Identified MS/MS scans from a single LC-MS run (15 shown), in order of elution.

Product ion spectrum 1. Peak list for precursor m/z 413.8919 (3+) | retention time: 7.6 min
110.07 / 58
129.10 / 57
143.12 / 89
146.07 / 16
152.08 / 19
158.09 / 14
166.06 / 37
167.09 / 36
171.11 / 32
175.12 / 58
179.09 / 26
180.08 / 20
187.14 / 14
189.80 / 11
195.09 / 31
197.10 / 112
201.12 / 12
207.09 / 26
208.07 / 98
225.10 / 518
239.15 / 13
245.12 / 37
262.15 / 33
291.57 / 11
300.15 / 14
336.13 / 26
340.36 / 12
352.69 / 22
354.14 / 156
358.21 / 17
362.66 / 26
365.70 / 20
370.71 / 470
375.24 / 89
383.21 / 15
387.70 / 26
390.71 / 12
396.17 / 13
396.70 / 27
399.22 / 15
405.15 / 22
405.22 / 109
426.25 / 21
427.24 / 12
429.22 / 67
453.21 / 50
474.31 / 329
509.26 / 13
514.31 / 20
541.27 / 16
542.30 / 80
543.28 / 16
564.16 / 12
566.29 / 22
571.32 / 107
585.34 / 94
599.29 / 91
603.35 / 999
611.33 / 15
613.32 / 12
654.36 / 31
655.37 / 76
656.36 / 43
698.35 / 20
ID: RASNLVSEHAR (90%)
Modifications: none
Annotated peaks:
110.07 imm. H
158.09 b3²⁺
175.12 y1
300.15 y5²⁺
383.21 y3
429.22 b4
514.31 a5
542.30 b5
599.29 y5
698.35 y6
Likely also present: SHEVLSR/2 at m/z 414.22, with b2 225.10, y2 262.15, b3 354.14, y3 375.24, b4 453.21, y4 474.31, b5 566.29, y5 603.35

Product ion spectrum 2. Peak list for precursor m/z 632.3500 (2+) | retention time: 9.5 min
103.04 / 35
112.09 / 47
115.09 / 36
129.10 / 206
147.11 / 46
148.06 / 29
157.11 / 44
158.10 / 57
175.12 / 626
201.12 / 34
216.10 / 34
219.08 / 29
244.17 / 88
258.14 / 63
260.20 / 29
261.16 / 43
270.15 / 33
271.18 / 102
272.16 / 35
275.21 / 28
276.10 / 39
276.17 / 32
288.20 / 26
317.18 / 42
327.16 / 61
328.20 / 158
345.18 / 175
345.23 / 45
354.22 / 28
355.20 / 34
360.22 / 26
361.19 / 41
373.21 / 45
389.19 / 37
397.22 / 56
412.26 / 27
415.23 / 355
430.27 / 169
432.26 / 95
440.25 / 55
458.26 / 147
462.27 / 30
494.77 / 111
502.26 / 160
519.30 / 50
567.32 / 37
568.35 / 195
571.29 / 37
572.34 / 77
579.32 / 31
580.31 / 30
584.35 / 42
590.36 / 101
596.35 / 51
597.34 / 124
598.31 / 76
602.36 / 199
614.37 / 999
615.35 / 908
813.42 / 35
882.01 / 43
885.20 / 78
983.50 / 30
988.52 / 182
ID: KFPMVDRDKK (90%)
Modifications: none
Annotated peaks:
112.09 imm. R-NH3
129.10 y1-H2O
147.11 y1
275.21 y2
276.17 b2
345.23 a3
373.21 y3-NH3
494.77 y8²⁺
988.52 y8

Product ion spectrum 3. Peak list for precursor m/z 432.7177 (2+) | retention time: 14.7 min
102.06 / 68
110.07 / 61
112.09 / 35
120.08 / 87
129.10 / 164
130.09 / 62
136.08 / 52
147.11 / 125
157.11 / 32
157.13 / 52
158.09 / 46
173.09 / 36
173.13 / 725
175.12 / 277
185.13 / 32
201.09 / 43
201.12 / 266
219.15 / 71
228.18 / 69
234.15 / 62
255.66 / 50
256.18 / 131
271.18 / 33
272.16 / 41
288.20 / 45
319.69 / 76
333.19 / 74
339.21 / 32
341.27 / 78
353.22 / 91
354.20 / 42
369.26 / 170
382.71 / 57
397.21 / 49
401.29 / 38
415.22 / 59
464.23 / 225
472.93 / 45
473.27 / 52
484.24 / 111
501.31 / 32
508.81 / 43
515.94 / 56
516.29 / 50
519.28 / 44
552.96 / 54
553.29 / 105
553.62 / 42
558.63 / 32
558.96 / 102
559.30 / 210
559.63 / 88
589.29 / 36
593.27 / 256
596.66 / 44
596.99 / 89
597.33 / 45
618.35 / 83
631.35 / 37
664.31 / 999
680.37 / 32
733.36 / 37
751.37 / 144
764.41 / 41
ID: SLAEMTGR (99%)
Modifications: none
Annotated peaks:
102.06 imm. E
112.09 imm. R-NH3
157.11 y1-H2O
157.13 int. LA-CO
158.09 y1-NH3
173.09 int. AE-CO
173.13 a2
175.12 y1
185.13 int. LA
201.09 int. AE
201.12 b2
272.16 b3
333.19 y3
464.23 y4
593.27 y5
664.31 y6

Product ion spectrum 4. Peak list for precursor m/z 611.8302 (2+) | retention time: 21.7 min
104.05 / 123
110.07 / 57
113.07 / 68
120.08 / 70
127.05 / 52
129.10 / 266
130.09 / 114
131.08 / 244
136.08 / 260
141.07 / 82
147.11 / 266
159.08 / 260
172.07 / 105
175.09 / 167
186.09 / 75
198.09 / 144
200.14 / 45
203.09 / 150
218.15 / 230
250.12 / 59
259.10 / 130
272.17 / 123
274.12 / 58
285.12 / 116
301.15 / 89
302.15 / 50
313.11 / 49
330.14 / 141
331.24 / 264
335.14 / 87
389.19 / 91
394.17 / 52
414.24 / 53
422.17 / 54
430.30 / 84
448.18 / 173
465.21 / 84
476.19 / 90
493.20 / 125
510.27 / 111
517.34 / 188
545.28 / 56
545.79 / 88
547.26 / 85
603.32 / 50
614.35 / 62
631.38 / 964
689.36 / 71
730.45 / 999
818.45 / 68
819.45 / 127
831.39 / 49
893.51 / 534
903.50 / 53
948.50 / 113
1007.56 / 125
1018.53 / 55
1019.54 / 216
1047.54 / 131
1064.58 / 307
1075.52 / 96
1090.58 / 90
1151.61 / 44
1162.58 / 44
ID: ASGNYVNSVLAK (99%)
Modifications: none
Annotated peaks:
129.10 y1-H2O
130.09 y1-NH3
131.08 a2
136.08 imm. Y
141.07 b2-H2O
147.11 y1
159.08 b2
172.07 int. GN
198.09 b3-H2O
200.14 y2-H2O
218.15 y2
259.10 int. SGN
301.15 int. VNS
302.15 a4
313.11 b4-NH3
330.14 b4
331.24 y3
335.14 int. GNY
414.24 int. NSVL
422.17 int. SGNY
430.30 y4
465.21 a5
493.20 b5
517.34 y5
614.35 y6-NH3
631.38 y6
730.45 y7
893.51 y8
1007.56 y9
1047.54 y10-NH3
1064.58 y10
1151.61 y11

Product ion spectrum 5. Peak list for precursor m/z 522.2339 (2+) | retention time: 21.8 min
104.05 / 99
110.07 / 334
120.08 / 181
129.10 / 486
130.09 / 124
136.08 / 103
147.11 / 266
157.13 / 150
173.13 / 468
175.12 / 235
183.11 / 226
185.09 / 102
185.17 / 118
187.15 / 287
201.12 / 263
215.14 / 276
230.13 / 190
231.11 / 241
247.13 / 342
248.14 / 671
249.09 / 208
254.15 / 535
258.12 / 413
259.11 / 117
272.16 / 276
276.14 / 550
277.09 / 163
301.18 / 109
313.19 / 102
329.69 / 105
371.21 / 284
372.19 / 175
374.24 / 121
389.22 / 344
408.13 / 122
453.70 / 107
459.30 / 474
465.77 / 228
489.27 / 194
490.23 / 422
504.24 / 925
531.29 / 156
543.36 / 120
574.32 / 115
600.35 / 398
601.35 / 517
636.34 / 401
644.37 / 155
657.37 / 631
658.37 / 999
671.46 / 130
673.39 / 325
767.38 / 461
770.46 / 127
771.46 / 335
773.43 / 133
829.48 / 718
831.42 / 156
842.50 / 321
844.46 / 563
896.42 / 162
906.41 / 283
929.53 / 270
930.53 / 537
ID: M[Oxidation]EMFDNIK (90%)
Modifications: oxidation on M1
Annotated peaks:
104.05 imm. M
120.08 imm. F
129.10 y1-H2O
130.09 y1-NH3
147.11 y1
249.09 a2
277.09 b2
374.24 y3
408.13 b3
489.27 y4
490.23 precursor-CH4SO²⁺
636.34 y5
767.38 y6
896.42 y7
Likely also present: LSALGPGGLTR/2 at m/z 521.31, with y1 175.12, b2 201.12, b3 272.16, y6 600.35, y7 657.37, y8 770.46

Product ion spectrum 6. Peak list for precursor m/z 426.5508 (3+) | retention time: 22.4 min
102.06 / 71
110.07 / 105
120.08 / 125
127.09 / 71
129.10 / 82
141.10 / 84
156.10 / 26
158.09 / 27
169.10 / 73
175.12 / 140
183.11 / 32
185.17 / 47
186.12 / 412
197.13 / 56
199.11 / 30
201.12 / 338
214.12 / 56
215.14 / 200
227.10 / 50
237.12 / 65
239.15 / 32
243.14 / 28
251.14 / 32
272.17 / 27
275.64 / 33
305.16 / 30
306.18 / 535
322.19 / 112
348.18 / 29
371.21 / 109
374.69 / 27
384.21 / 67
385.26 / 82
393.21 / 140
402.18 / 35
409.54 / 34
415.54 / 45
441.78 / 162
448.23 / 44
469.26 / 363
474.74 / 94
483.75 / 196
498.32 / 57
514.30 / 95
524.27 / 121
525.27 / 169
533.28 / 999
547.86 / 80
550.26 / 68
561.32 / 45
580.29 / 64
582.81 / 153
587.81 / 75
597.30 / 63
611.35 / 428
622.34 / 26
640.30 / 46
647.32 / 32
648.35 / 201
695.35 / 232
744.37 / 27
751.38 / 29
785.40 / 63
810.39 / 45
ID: DITYHSLAMAR (99%)
Modifications: none
Annotated peaks:
110.07 imm. H
158.09 y1-NH3
175.12 y1
201.12 a2
384.21 y7-H2O²⁺
393.21 y7²⁺
448.23 y4
474.74 y8²⁺
561.32 y5
648.35 y6
785.40 y7

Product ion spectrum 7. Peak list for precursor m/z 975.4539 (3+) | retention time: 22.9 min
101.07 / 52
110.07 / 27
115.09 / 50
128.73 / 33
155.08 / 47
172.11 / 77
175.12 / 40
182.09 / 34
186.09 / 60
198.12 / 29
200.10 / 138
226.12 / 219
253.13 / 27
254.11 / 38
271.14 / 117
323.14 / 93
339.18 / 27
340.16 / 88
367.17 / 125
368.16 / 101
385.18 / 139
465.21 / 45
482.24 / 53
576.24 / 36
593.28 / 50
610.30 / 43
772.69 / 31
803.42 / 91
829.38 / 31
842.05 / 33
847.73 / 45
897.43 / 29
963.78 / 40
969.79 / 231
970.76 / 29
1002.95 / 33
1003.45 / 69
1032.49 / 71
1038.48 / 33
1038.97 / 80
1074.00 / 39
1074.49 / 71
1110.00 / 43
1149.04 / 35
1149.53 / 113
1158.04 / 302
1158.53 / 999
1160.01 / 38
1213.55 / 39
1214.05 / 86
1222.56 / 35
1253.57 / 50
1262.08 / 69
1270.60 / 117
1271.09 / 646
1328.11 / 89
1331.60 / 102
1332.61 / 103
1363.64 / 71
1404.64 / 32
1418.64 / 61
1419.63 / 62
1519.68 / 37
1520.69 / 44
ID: QAANPQPAAAGYGAHTSPSDNDNGWGTLR (99%)
Modifications: none
Annotated peaks:
101.07 a1
110.07 imm. H
172.11 a2
175.12 y1
182.09 b2-H2O
186.09 int. AN
198.12 int. PQ-CO
200.10 b2
226.12 int. PQ
253.13 b3-H2O
254.11 b3-NH3
271.14 b3
340.16 int. NPQ
367.17 b4-H2O
368.16 b4-NH3
385.18 b4
482.24 b5
593.28 b6-NH3
610.30 b6
803.42 y7
969.79 precursor-NH3³⁺
1002.95 y19²⁺
1003.45 y19²⁺ isotope
1032.49 y9
1149.04 y23-H2O²⁺
1149.53 y23-NH3²⁺
1158.04 y23²⁺
1213.55 y24-NH3²⁺
1214.05 y24-NH3²⁺ isotope
1262.08 y25-NH3²⁺
1270.60 y25²⁺
1331.60 y12
1332.61 y12 isotope
1418.64 y13
1419.63 y13 isotope
1519.68 y14
1520.69 y14 isotope

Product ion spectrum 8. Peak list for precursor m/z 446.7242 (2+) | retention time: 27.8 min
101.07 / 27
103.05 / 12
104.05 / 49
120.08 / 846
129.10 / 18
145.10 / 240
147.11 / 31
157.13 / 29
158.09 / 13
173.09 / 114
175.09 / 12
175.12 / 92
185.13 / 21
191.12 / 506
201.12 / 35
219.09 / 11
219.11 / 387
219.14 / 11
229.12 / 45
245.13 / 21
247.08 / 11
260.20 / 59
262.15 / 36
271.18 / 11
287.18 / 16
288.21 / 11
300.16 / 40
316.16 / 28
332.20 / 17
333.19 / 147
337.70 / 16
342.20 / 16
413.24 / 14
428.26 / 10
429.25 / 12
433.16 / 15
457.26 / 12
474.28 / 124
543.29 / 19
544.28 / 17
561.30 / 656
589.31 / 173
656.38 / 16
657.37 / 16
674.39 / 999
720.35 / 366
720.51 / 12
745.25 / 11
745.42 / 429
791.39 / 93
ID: TAMDWIR (99%)
Modifications: none
Annotated peaks:
104.05 imm. M
145.10 a2
158.09 y1-NH3
173.09 b2
175.12 y1
271.18 y2-NH3
288.21 y2
433.16 int. MDW
457.26 y3-NH3
474.28 y3
589.31 y4
720.35 y5
791.39 y6
Likely also present: FALDLASR/2 at m/z 446.75, with b2 219.11, y2 262.15, b3 332.20, y3 333.19, y5 561.30, y6 674.39, y7 745.42

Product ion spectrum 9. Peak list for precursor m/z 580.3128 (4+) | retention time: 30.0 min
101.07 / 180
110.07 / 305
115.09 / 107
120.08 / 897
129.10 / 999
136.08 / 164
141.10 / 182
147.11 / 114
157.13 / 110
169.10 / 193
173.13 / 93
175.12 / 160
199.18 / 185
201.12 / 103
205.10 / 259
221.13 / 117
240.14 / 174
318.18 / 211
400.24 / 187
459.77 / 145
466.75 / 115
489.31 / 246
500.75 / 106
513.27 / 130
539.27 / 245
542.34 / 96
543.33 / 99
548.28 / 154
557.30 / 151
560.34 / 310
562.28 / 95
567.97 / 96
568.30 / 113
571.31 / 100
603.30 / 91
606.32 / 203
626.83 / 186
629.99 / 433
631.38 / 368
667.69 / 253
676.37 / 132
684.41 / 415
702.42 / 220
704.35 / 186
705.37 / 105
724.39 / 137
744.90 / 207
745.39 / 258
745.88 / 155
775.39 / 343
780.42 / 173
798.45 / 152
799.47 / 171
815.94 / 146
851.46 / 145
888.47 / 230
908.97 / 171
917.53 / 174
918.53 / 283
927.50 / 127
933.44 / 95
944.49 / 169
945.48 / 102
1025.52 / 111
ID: FGLLADAAAHVGAVHLATGHYAR (99%)
Modifications: none
Annotated peaks:
110.07 imm. H
120.08 imm. F
136.08 imm. Y
175.12 y1
205.10 b2
318.18 b3
513.27 y9²⁺
567.97 y17³⁺
568.30 y17³⁺ isotope
603.30 y5
606.32 y18³⁺
626.83 y12²⁺
629.99 y19³⁺
667.69 y20³⁺
676.37 y13²⁺
704.35 y6
724.39 y22³⁺
744.90 y14²⁺
775.39 y7
780.42 y15²⁺
815.94 y16²⁺
851.46 y17²⁺
888.47 y8
908.97 y18²⁺
944.49 y19²⁺

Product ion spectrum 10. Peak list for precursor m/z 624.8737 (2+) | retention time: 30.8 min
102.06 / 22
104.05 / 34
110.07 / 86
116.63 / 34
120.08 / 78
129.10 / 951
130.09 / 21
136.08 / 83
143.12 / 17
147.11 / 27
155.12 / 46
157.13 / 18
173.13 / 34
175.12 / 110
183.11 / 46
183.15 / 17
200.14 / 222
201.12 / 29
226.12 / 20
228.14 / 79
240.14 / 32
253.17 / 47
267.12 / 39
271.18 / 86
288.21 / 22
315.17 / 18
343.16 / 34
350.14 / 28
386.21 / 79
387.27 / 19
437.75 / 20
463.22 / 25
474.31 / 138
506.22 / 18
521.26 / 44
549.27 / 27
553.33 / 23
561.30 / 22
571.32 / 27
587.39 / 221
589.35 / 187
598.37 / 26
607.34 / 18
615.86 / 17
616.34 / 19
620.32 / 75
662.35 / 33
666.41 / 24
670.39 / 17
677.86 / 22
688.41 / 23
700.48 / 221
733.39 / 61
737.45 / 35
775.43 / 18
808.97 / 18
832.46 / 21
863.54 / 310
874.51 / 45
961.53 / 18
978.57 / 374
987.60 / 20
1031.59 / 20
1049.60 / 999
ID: AKADYLLSVLR (99%)
Modifications: none
Annotated peaks:
136.08 imm. Y
173.13 int. LS-CO
175.12 y1
183.11 b2-NH3
200.14 b2
201.12 int. LS
253.17 b3-H2O
271.18 b3
288.21 y2
315.17 int. KAD
350.14 int. ADY
386.21 b4
387.27 y3
474.31 y4
549.27 b5
587.39 y5
589.35 y10²⁺
662.35 b6
700.48 y6
775.43 b7
863.54 y7
978.57 y8
1031.59 y9-H2O
1049.60 y9

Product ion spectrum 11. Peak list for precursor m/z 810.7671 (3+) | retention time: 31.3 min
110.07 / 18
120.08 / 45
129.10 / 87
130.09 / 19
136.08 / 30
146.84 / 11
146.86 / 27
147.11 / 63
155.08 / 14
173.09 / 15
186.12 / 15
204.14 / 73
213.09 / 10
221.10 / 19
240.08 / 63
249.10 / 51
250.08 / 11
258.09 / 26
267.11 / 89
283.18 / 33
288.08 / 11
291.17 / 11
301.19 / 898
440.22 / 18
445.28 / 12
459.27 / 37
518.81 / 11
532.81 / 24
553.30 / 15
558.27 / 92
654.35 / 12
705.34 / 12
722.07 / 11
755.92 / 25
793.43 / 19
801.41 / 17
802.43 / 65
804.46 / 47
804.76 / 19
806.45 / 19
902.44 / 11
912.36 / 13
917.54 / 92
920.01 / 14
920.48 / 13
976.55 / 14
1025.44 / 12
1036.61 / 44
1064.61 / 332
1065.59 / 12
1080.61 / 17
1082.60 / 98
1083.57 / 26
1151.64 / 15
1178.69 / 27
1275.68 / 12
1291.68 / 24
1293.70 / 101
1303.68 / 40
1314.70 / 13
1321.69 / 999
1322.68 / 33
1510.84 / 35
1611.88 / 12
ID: EHPDINITPVYAGIYRETLTK (90%)
Modifications: none
Annotated peaks:
110.07 imm. H
129.10 y1-H2O
130.09 y1-NH3
136.08 imm. Y
147.11 y1
249.10 b2-H2O
267.11 b2
722.07 y19³⁺
755.92 y13²⁺
804.76 precursor-H2O³⁺
806.45 y14²⁺
902.44 b8-H2O
920.01 y16²⁺
920.48 b16²⁺
976.55 y17²⁺
1080.61 y9
1082.60 y19²⁺
1151.64 y10
1314.70 y11
1510.84 y13
1611.88 y14

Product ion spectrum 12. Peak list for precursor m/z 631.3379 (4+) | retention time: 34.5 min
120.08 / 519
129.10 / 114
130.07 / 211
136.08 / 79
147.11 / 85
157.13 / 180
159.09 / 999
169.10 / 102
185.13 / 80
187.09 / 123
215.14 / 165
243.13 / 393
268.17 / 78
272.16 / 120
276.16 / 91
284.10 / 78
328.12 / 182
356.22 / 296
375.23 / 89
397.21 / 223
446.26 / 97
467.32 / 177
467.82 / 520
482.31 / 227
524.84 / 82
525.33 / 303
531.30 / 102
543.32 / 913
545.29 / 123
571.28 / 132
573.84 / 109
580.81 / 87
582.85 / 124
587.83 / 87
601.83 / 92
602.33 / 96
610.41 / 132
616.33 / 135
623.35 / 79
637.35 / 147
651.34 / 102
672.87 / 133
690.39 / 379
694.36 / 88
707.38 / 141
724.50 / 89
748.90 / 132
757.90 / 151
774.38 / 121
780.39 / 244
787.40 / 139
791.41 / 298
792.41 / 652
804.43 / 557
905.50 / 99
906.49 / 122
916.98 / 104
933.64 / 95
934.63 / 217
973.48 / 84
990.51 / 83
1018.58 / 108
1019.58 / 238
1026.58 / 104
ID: DGRIEKYNIIAASTWNFPAVEK (99%)
Modifications: none
Annotated peaks:
120.08 imm. F
129.10 y1-H2O
130.07 y2-NH3²⁺
136.08 imm. Y
147.11 y1
157.13 int. IA-CO
159.09 imm. W
169.10 int. PA
185.13 int. IA
215.14 int. IE-CO
243.13 int. IE
268.17 int. PAV
272.16 y5²⁺
276.16 y2
375.23 y3
397.21 int. PAVE
446.26 y4
543.32 y5
545.29 b9²⁺
571.28 b5
601.83 b10²⁺
602.33 b10²⁺ isotope
637.35 b11²⁺
651.34 y17³⁺
672.87 b12²⁺
690.39 y6
694.36 y18³⁺
707.38 b13-H2O²⁺
757.90 b14-H2O²⁺
787.40 y7-NH3
804.43 y7
916.98 b16²⁺
973.48 y8-NH3
990.51 y8

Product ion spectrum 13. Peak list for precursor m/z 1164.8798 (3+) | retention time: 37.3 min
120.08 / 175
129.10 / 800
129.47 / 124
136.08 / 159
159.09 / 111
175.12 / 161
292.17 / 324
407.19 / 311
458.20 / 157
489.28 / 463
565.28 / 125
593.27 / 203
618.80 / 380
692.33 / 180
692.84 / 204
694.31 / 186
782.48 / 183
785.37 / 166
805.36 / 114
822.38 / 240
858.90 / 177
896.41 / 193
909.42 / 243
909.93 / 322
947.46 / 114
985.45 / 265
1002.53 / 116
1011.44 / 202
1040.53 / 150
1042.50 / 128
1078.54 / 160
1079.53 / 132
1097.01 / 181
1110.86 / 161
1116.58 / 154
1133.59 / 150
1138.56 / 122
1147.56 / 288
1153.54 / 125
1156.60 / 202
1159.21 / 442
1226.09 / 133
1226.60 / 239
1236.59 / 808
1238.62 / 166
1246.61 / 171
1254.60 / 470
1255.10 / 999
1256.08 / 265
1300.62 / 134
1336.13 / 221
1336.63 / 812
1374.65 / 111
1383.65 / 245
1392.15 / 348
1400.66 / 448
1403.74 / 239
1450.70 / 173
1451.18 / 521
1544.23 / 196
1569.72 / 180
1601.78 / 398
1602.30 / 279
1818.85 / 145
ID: YKDWTQYGGTTNFITFGEFPKDEYDLNSR (99%)
Modifications: none
Annotated peaks:
120.08 imm. F
136.08 imm. Y
159.09 imm. W
175.12 y1
292.17 b2
407.19 b3
489.28 y4
565.28 a4
593.27 b4
618.80 y10²⁺
692.33 y11²⁺
692.84 y11²⁺ isotope
694.31 b5
785.37 y13²⁺
805.36 b6-NH3
822.38 b6
858.90 y14²⁺
896.41 y7
909.42 y15²⁺
909.93 y15²⁺ isotope
985.45 b7
1011.44 y8
1159.21 precursor-NH3³⁺
1226.09 y21²⁺
1226.60 y21²⁺ isotope
1236.59 y10
1254.60 y22²⁺
1255.10 y22²⁺ isotope
1336.13 y23²⁺
1383.65 y11
1450.70 y25²⁺
1569.72 y13

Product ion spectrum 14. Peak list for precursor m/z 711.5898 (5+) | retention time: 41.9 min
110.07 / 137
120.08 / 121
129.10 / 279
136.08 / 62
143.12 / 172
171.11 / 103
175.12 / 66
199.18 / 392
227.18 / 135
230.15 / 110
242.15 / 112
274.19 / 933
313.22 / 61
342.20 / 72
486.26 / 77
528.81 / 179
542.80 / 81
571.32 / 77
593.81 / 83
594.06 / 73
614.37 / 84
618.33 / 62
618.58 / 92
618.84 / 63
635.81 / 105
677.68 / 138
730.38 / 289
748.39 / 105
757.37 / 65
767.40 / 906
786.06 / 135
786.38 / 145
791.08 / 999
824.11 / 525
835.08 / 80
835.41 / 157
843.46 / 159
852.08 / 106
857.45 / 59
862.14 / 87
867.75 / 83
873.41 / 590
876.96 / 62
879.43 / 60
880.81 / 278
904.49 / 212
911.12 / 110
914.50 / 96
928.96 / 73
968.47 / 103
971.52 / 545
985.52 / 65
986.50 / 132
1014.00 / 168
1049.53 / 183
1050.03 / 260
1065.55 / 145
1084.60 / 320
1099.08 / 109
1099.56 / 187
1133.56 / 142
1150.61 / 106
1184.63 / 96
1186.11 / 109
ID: TKLGNSEIAGIVAGIVYDRLNVHFEENPKDVR (99%)
Modifications: none
Annotated peaks:
110.07 imm. H
120.08 imm. F
136.08 imm. Y
143.12 int. LG-CO
171.11 int. LG
175.12 y1
230.15 b2
242.15 int. IAG
274.19 y2
486.26 b10²⁺
542.80 b11²⁺
614.37 y5
635.81 y10²⁺
677.68 y16³⁺
730.38 b7
748.39 y18³⁺
767.40 y19³⁺
791.08 y20³⁺
824.11 y21³⁺
843.46 b8
857.45 y7
876.96 y14²⁺
880.81 y23³⁺
904.49 y24³⁺
914.50 b9
968.47 y8-H2O
971.52 b10
986.50 y8
1065.55 y17²⁺
1084.60 b11
1133.56 y9
1150.61 y19²⁺
1186.11 y20²⁺

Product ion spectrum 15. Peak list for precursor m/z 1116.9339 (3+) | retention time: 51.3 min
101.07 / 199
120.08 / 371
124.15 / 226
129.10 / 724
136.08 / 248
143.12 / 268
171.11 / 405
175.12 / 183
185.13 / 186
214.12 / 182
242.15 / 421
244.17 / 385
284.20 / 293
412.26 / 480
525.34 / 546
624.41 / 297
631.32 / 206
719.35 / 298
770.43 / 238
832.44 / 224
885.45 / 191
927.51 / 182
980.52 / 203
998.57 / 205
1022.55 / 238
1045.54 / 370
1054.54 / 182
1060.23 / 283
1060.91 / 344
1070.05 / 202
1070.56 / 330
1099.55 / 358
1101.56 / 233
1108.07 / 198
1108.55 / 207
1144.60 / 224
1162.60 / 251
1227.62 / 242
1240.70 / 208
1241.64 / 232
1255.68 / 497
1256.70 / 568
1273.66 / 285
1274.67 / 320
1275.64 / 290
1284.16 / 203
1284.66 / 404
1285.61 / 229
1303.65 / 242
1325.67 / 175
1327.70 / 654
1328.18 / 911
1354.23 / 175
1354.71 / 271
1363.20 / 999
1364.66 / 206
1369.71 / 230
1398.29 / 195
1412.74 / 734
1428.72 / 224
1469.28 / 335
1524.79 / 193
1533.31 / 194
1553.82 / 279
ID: AVLQLVASNEGKGQALDDVAEEIENILREPK (90%)
Modifications: none
Annotated peaks:
101.07 imm. Q
129.10 y1-H2O
143.12 a2
171.11 b2
244.17 y2
284.20 b3
412.26 b4
525.34 b5
624.41 b6
770.43 y13²⁺
885.45 y15²⁺
998.57 y8
1060.23 y29³⁺
1070.05 y19²⁺
1070.56 y19²⁺ isotope
1162.60 y21²⁺
1240.70 y10
1275.64 y23-NH3²⁺
1284.16 y23²⁺
1284.66 y23²⁺ isotope
1327.70 y24²⁺
1354.71 y25-NH3²⁺
1363.20 y25²⁺
1412.74 y26²⁺
1469.28 y27²⁺
1524.79 y28-NH3²⁺
1533.31 y28²⁺

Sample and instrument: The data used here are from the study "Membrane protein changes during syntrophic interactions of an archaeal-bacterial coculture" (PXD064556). The study covers Nitratidesulfovibrio vulgaris str. Hildenborough and Methanococcus maripaludis S2. Recorded for this sample: material: whole cells; medium: CCMA medium, anaerobic, 37 °C; time: stationary phase. Digested with trypsin. Spectra were recorded on Orbitrap Exploris 480 using HCD fragmentation.